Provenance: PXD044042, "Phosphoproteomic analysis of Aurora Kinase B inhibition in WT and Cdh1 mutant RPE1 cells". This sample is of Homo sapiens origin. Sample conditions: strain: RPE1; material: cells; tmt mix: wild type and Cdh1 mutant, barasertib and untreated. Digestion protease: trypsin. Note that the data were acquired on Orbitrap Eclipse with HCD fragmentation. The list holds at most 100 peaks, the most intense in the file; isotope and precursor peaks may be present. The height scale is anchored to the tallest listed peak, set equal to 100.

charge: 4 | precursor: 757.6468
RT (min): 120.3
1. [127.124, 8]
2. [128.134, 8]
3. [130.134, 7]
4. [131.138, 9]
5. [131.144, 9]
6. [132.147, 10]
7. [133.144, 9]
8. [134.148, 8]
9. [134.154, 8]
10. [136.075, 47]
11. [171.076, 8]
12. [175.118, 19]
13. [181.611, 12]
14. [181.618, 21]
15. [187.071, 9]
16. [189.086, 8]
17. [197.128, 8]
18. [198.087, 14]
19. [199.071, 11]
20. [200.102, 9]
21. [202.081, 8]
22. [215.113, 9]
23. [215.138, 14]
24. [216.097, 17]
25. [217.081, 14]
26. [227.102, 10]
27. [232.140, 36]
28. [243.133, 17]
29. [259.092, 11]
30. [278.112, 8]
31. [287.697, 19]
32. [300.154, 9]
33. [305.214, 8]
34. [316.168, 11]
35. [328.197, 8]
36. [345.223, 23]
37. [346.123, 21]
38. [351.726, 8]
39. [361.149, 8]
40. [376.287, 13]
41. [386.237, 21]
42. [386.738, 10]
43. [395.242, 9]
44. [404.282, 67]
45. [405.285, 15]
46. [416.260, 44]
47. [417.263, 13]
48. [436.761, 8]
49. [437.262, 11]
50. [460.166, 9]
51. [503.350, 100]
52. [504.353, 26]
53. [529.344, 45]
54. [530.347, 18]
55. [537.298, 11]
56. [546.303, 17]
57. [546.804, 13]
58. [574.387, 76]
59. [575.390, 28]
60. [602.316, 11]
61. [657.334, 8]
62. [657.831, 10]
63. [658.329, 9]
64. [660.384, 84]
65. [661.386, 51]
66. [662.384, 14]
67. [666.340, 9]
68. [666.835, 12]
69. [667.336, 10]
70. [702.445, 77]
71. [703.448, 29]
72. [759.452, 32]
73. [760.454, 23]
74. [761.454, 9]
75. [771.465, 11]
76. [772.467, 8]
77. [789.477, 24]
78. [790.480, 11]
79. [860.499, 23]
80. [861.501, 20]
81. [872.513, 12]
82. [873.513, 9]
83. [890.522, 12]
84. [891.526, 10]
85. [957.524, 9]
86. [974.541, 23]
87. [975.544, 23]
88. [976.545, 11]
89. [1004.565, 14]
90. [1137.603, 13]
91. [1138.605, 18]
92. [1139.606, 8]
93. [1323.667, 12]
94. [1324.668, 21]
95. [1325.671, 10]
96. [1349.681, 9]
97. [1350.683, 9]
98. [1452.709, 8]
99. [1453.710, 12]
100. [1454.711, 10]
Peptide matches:
1) (tmtpro)-VVAQSTNSEEIIEGEYNTVMLAIGR (almost certain)
Molecular formula: C124[13C]7H216N32[15N]2O45S | Theoretical neutral mass: 3026.5555 Da | Precursor error: +0.9 ppm | Share of listed intensity explained: 84% | Bonds covered: 20 of 24 | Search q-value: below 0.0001 | Source protein: Thioredoxin reductase 1, cytoplasmic (TXNRD1, Q16881) | Taxon: Homo sapiens | Observed mass: 3026.558 Da | Order not fixed by the main ion series: S8-E10, G14-E15
Annotation:
127.124 → tag reporter
128.134 → tag reporter
130.134 → tag reporter
131.138 → tag reporter
131.144 → tag reporter
132.147 → tag reporter
133.144 → tag reporter
134.148 → tag reporter
134.154 → tag reporter
136.075 → Y immonium
171.076 → internal-ST-18
175.118 → y1
187.071 → internal-EG
189.086 → internal-ST
198.087 → internal-QS-18
199.071 → internal-SE-18
200.102 → internal-AQ
202.081 → internal-NS
215.113 → y2-17
215.138 → internal-EI-28
216.097 → internal-QS
217.081 → internal-SE
232.140 → y2
243.133 → internal-EI
259.092 → internal-EE
278.112 → internal-YN
300.154 → internal-IEG
305.214 → cleaved tag
316.168 → internal-MLA
328.197 → y3-17
345.223 → y3
346.123 → internal-SEE
376.287 → a1
404.282 → b1
405.285 → b1 isotope
416.260 → y4
417.263 → y4 isotope
460.166 → internal-NSEE
503.350 → b2
504.353 → b2 isotope
529.344 → y5
530.347 → y5 isotope
574.387 → b3
575.390 → b3 isotope
660.384 → y6
661.386 → y6 isotope
662.384 → y6 2nd isotope
702.445 → b4
703.448 → b4 isotope
759.452 → y7
760.454 → y7 isotope
761.454 → y7 2nd isotope
771.465 → b5-18
772.467 → b5-18 isotope
789.477 → b5
790.480 → b5 isotope
860.499 → y8
861.501 → y8 isotope
872.513 → b6-18
873.513 → b6-18 isotope
890.522 → b6
891.526 → b6 isotope
957.524 → y9-17
974.541 → y9
975.544 → y9 isotope
976.545 → y9 2nd isotope
1004.565 → b7
1137.603 → y10
1138.605 → y10 isotope
1139.606 → y10 2nd isotope
1323.667 → y12
1349.681 → b10
1350.683 → b10 isotope
1452.709 → y13
1453.710 → y13 isotope
1454.711 → y13 2nd isotope